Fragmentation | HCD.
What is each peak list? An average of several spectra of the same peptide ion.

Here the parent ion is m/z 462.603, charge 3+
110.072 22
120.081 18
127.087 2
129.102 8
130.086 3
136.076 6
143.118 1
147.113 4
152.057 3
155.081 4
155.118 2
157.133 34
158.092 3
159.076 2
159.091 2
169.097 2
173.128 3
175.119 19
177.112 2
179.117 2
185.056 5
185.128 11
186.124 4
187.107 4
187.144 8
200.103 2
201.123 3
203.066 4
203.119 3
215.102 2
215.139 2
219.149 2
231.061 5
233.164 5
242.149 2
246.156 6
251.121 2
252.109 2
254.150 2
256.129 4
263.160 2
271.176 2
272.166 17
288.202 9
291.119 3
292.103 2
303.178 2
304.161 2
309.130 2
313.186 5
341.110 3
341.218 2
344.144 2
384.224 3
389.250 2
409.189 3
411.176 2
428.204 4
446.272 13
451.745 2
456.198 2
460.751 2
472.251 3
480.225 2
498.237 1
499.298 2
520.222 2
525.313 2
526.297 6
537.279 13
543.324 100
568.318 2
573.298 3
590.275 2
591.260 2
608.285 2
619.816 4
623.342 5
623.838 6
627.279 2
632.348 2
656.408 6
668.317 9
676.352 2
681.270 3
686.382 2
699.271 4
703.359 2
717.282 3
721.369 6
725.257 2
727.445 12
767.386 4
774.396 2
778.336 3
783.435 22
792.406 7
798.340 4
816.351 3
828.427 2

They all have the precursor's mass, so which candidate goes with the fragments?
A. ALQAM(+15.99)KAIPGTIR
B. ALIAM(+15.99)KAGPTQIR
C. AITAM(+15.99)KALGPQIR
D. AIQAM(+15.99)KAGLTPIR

A fits best. Per candidate, the matched b and y ions number 11 for A, 3 for B, 5 for C and 7 for D.

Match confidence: 99%
Ion assignments: 127.087 [PG-CO internal]; 155.081 [PG internal]; 157.133 [a2+]; 158.092 [y1-NH3+]; 159.076 [GT internal]; 175.119 [y1+]; 185.128 [b2+]; 186.124 [y3-H2O++]; 187.144 [TI-CO internal]; 200.103 [QA internal]; 215.139 [TI internal]; 242.149 [LQ internal]; 256.129 [PGT internal]; 263.160 [y5-H2O++]; 271.176 [y2-NH3+]; 272.166 [y5++]; 288.202 [y2+]; 313.186 [b3+]; 384.224 [b4+]; 389.250 [y3+]; 446.272 [y4+]; 525.313 [y5-H2O+]; 526.297 [y5-NH3+]; 543.324 [y5+]; 656.408 [y6+]; 727.445 [y7+]